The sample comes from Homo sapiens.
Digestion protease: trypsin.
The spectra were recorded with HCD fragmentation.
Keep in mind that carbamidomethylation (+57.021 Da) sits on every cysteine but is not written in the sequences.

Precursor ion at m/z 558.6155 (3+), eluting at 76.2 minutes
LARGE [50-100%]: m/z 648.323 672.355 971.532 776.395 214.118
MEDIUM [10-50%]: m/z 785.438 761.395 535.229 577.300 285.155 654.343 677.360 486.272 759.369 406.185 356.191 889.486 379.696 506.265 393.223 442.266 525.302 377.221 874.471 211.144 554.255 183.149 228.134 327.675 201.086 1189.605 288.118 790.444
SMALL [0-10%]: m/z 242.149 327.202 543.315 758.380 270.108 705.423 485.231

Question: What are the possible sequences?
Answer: (+43.01)-VAAAESMPLLLECAR
Assignment confidence: 0.99

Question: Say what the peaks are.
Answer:
  406.185 y3
  535.229 y4
  761.395 y6
  971.532 y8
  486.272 y8++
  1189.605 y10
  214.118 b2
  285.155 b3
  356.191 b4
  485.231 b5
  554.255 b6-H2O
  183.149 int. PL-CO
  201.086 int. AE
  211.144 int. PL
  270.108 int. AES-H2O
  288.118 int. AES